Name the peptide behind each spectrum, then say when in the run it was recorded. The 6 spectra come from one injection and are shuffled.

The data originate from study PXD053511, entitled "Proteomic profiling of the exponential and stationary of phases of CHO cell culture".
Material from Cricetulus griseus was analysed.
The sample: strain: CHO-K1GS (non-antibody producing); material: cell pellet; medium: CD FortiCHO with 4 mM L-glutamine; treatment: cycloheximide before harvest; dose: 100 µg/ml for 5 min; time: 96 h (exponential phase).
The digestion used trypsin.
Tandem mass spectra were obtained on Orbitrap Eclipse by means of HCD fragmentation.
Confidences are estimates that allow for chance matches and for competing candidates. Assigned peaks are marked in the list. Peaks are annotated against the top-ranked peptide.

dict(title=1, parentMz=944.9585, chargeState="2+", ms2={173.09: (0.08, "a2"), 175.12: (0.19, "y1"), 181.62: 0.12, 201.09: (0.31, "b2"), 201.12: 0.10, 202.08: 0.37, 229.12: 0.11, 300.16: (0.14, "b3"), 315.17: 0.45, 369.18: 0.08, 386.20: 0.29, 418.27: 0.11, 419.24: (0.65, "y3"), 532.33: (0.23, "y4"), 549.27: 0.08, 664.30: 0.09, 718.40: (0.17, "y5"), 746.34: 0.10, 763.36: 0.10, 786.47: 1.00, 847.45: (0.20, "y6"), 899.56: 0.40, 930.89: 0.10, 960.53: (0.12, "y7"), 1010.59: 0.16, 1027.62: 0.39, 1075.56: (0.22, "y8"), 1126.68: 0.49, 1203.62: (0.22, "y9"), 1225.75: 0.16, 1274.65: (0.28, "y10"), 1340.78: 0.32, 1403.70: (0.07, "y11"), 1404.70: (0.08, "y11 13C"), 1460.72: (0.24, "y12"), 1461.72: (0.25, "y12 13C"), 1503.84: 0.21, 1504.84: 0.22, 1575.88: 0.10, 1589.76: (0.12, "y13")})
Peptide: AEVEGEAQDIEWLPFR 0.99
Likely interfering peptide: SNLAYDVVQLPTGLTGIK/2 at m/z 945.02, with 202.08 b2; 315.17 b3; 386.20 b4; 418.27 y4; 549.27 b5; 664.30 b6; 763.36 b7; 786.47 y8; 899.56 y9; 1027.62 y10; 1126.68 y11; 1225.75 y12; 1340.78 y13; 1503.84 y14
Recorded at 94.9 min

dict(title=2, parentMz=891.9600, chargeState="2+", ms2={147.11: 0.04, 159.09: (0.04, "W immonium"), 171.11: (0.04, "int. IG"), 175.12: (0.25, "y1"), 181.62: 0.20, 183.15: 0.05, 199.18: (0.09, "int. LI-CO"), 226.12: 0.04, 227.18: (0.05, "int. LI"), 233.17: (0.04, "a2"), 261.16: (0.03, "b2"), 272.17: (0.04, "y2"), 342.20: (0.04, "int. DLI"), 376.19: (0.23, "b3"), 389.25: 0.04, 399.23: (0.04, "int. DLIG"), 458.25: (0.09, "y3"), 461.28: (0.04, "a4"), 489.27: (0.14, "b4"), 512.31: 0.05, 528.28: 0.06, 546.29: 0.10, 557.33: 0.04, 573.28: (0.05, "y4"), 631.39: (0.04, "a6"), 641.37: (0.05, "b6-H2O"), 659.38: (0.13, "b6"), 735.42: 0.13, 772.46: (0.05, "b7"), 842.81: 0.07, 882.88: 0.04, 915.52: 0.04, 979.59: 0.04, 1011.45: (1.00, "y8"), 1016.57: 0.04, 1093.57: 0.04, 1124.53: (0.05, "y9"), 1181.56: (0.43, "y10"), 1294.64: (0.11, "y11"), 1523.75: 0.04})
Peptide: IFDLIGLPPEDDWPR 0.99
Recorded at 110.5 min

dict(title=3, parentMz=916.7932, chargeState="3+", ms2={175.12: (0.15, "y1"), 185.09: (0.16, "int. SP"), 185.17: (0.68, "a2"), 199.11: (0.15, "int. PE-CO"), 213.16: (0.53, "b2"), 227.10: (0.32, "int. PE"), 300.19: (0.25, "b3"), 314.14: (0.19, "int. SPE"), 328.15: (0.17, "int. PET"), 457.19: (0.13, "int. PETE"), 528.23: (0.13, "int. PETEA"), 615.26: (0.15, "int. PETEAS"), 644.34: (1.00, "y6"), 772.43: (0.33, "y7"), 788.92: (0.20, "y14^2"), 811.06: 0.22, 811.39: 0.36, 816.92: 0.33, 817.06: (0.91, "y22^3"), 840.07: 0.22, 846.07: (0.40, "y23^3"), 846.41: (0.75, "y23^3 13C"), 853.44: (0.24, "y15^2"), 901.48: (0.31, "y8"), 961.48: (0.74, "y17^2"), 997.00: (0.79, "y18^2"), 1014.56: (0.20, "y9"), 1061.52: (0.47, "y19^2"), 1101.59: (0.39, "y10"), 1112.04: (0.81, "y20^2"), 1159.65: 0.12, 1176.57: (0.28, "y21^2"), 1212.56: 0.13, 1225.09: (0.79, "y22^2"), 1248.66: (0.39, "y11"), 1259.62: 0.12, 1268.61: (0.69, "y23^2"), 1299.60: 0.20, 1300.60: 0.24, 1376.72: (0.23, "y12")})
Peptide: LVSPETEASEESLQFSLEKPATAER 0.99
Recorded at 69.4 min

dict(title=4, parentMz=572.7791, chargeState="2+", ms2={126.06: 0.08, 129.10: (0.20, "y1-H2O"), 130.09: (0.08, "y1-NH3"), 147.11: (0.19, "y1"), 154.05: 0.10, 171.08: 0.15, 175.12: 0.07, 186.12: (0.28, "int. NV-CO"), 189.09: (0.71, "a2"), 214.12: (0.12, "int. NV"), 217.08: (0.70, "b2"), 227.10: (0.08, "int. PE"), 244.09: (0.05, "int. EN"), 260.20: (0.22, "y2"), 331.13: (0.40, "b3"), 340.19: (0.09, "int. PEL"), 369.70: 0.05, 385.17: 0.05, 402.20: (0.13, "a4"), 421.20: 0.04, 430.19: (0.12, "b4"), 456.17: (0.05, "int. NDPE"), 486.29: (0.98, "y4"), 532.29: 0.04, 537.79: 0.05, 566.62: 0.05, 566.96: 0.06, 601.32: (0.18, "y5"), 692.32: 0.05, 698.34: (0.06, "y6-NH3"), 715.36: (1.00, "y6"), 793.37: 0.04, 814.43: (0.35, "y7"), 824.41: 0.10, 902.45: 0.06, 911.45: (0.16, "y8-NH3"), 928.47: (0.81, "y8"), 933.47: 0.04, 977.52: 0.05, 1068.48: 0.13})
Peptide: SENVNDPELK 0.99
Recorded at 26.0 min

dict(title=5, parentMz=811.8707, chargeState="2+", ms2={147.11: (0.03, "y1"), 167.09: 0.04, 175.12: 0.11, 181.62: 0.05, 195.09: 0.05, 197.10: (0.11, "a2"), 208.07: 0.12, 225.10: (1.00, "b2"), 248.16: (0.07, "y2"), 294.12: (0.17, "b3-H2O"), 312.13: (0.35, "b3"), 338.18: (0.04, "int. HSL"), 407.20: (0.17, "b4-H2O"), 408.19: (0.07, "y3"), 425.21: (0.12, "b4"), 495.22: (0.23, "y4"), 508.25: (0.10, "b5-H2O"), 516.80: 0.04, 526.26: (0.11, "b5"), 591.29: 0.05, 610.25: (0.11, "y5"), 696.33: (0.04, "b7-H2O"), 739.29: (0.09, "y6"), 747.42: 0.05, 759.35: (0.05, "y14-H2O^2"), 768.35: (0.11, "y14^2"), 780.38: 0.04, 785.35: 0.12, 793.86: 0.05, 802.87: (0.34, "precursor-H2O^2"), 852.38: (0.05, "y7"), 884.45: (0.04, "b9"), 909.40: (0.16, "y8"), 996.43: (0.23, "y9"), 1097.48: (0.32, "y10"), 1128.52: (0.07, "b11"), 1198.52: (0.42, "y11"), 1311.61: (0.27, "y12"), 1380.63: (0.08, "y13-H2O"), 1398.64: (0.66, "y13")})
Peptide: SHSLTTSGLEDSC[+57.0215]TK 0.99
Recorded at 26.3 min

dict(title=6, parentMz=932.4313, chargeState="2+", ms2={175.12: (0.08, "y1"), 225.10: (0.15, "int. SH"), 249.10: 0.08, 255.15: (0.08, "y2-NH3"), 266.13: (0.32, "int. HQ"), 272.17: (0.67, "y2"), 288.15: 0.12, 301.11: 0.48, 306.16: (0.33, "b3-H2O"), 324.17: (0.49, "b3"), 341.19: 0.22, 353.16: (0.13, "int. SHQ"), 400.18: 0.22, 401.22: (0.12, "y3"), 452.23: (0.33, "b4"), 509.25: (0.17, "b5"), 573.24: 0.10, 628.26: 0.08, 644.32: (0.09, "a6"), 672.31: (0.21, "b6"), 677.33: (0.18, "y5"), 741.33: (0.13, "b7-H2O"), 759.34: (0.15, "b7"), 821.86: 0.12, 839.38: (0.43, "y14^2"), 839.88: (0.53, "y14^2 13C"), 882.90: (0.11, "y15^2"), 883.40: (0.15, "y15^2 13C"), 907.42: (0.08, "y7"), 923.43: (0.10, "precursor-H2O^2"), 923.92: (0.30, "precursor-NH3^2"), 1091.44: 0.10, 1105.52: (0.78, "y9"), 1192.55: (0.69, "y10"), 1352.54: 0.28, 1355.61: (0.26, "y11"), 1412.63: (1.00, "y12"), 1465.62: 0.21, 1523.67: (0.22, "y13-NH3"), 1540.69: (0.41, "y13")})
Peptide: VSHQGYSPTTEFEEPR 0.99
Recorded at 38.7 min